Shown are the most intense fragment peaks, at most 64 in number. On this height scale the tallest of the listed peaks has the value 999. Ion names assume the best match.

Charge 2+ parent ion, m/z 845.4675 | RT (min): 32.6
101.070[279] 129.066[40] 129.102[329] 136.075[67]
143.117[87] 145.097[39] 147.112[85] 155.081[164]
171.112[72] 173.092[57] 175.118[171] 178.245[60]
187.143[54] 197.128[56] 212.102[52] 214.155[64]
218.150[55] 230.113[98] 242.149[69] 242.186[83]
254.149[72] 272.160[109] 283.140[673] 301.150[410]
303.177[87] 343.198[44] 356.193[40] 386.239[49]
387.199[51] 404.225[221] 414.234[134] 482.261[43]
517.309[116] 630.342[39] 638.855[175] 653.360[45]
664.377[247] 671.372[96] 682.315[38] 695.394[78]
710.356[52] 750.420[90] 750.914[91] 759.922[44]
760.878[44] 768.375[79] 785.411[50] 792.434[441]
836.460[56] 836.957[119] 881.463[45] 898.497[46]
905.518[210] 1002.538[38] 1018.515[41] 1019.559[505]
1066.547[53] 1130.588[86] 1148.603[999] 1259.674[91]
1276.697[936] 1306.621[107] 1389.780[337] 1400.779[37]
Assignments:
  101.07 immonium Q
  145.10 a2
  155.08 b2-H2O
  173.09 b2
  175.12 y1
  212.10 int. TQ-H2O
  214.16 int. QI-CO
  230.11 int. TQ
  242.15 int. QI
  242.19 int. IK
  283.14 b3-H2O
  301.15 b3
  303.18 y2
  343.20 int. TQI
  356.19 int. NIQ
  386.24 a4
  387.20 y3-NH3
  404.23 y3
  414.23 b4
  517.31 y4
  630.34 y10-NH3++
  638.86 y10++
  653.36 b6-H2O
  664.38 y5
  671.37 b6
  695.39 y11++
  750.42 y12-H2O++
  750.91 y12-NH3++
  785.41 b7
  792.43 y6
  836.46 precursor-H2O++
  836.96 precursor-NH3++
  881.46 b8-NH3
  898.50 b8
  905.52 y7
  1002.54 y8-NH3
  1019.56 y8
  1130.59 y9-H2O
  1148.60 y9
  1259.67 y10-NH3
  1276.70 y10
  1389.78 y11
Potential peptides:
* ATQIKENIQFITQR, probability 0.99
Molecular formula: C74H124N22O23
Calculated mass: 1688.9210 Da
Share of listed intensity explained: 83%
Bonds covered: 12 of 13
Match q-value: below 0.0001
Residues whose order the peaks leave open: A1-T2

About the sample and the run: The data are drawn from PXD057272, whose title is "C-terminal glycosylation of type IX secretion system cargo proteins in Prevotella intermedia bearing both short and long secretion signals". Source organism: Prevotella intermedia ATCC 25611 = DSM 20706. Sample conditions: strain: ATCC 25611; medium: brain-heart infusion and tryptic soy broth with hemin, vitamin K and cysteine; time: 24 h growth. The digest was prepared with trypsin. Instrument | Orbitrap Fusion Lumos.